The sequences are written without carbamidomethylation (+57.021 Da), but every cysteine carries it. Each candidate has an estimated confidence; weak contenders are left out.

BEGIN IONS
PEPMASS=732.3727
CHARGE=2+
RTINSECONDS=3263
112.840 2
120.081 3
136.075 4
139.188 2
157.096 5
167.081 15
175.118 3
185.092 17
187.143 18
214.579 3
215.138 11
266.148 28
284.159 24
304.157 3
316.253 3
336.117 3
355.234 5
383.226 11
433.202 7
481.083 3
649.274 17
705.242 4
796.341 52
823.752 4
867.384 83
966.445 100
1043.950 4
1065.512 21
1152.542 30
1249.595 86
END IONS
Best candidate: ITPSVVAFTDEER (prob. 99%)
PTMs: none
Monoisotopic mass: 1462.7304 Da
Mass error: +0.3 ppm
Intensity explained: 94%
Bonds covered: 10 of 12
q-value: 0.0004
Precursor neutral mass: 1462.731 Da
Interpreted peaks:
y1	175.118
y2	304.157
y3	433.202
y5	649.274
y6	796.341
y7	867.384
y8	966.445
y9	1065.512
y10	1152.542
y11	1249.595
b2	215.138
a2	187.143
internal PS-28	157.096
internal PS-18	167.081
internal PS	185.092
internal PSV-18	266.148
internal PSV	284.159
internal PSVV	383.226
immonium F	120.081

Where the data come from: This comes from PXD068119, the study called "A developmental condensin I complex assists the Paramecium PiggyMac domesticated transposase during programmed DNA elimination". Derived from Paramecium tetraurelia. The digesting enzyme was trypsin. Spectra from timsTOF Pro 2.